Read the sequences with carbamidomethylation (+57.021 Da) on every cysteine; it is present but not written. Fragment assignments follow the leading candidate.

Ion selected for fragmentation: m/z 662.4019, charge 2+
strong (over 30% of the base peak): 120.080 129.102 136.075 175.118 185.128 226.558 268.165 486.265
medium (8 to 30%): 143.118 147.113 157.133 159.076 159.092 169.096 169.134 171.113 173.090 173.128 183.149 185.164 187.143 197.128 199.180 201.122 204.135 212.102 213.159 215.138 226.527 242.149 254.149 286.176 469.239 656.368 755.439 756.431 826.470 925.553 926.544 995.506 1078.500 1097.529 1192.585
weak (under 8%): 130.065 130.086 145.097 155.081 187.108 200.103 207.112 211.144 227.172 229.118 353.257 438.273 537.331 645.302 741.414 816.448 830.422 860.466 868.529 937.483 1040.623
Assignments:
y1-H2O: 129.102
y1-NH3: 130.086
y1: 147.113
a2: 157.133
b2: 185.128
y2-NH3: 187.108
y2: 204.135
b3-H2O: 268.165
b3: 286.176
b5-H2O: 438.273
y5-NH3: 469.239
y5: 486.265
y7: 656.368
y8: 755.439
y9: 868.529
y10: 925.553
Putative peptide: ALTIGIVGLPNAGK [0.99]
Modified residues: none | Formula: C60H106N16O17 | Monoisotopic mass: 1322.7922 Da | Bonds covered: 9 of 13 | Neutral mass: 1322.789 Da | Residues whose order the peaks leave open: A1-L2, G8-L9, P10-A12

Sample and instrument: The sample: material: tomb wall material. The sample was digested using trypsin. Acquisition was done on Orbitrap Exploris 480.